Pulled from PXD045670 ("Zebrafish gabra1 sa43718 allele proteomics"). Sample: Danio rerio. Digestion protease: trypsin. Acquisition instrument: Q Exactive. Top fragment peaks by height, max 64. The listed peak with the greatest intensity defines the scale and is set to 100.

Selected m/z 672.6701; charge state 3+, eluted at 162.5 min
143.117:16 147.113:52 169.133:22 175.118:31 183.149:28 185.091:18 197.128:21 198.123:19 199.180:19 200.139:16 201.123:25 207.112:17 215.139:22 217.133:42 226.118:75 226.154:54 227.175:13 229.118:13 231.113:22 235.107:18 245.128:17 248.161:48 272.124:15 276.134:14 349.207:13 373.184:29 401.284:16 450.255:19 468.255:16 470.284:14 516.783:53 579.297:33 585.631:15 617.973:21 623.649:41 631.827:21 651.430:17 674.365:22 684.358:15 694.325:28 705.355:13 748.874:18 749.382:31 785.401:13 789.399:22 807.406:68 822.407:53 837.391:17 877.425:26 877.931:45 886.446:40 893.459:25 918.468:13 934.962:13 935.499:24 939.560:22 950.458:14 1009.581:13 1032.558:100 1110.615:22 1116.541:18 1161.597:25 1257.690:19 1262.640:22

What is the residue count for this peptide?
17 residues.

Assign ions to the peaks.
147.113 -> y1 | 248.161 -> y2 | 349.207 -> y3 | 450.255 -> y4 | 579.297 -> y5 | 694.325 -> y6 | 807.406 -> y7 | 935.499 -> y8 | 468.255 -> y8++ | 1032.558 -> y9 | 516.783 -> y9++ | 1161.597 -> y10 | 1262.640 -> y11 | 631.827 -> y11++ | 705.355 -> y12++ | 748.874 -> y13++ | 822.407 -> y14++ | 886.446 -> y15++ | 934.962 -> y16++ | 623.649 -> y16+++ | 245.128 -> b2 | 373.184 -> b3 | 789.399 -> y7-H2O | 918.468 -> y8-NH3 | 877.425 -> y15-H2O++ | 877.931 -> y15-NH3++ | 837.391 -> b7-H2O | 217.133 -> a2 | 198.123 -> internal-PQ-CO | 201.123 -> internal-LD-CO | 207.112 -> internal-FS-CO | 226.118 -> internal-PQ | 226.154 -> internal-PK | 229.118 -> internal-LD | 235.107 -> internal-FS | 276.134 -> internal-QF | 684.358 -> internal-PKLDET | 749.382 -> y13++ iso1

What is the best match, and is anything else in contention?
FPQFSFTEPKLDETTTK (prob. 0.99)